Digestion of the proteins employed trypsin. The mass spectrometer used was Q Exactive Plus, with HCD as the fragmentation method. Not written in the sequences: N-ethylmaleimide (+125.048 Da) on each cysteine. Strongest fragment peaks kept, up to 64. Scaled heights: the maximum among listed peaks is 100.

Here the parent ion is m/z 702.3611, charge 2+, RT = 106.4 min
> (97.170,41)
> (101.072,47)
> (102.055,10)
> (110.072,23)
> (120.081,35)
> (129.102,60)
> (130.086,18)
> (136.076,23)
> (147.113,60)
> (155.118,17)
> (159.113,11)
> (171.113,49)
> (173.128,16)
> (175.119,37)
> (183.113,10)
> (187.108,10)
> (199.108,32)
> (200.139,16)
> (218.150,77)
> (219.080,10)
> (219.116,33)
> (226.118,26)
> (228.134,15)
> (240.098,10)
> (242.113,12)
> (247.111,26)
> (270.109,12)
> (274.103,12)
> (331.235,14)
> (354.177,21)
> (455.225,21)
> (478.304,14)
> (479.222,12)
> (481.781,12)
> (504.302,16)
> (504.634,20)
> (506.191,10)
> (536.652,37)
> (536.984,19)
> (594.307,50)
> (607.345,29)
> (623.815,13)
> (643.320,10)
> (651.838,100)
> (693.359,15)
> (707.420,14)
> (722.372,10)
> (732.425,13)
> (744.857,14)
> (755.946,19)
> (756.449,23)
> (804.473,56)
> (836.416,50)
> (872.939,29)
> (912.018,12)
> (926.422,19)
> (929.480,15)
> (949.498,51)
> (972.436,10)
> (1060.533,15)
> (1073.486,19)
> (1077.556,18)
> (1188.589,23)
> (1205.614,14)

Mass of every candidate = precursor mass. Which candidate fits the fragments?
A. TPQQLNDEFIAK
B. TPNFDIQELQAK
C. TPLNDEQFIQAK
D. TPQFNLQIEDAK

Answer A: TPQQLNDEFIAK.

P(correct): 0.99
Identified fragments:
m/z 147.11: y1 +K
m/z 218.15: y2 +A
m/z 331.24: y3 +I
m/z 478.30: y4 +F
m/z 607.35: y5 +E
m/z 722.37: y6 +D
m/z 836.42: y7 +N
m/z 949.50: y8 +L
m/z 1077.56: y9 +Q
m/z 1205.61: y10 +Q
m/z 651.84: y11^2+ +P
m/z 199.11: b2 +TP
m/z 455.23: b4 +QQ
m/z 926.42: b8
m/z 1073.49: b9 +F
m/z 129.10: y1-H2O
m/z 130.09: y1-NH3
m/z 200.14: y2-H2O
m/z 1060.53: y9-NH3
m/z 1188.59: y10-NH3
m/z 594.31: y10-H2O^2+
m/z 643.32: y11-NH3^2+
m/z 171.11: a2
m/z 693.36: precursor-H2O^2+
m/z 226.12: int PQ
m/z 228.13: int LN
m/z 354.18: int PQQ
m/z 506.19: int NDEF
m/z 101.07: imm Q
m/z 102.06: imm E
m/z 120.08: imm F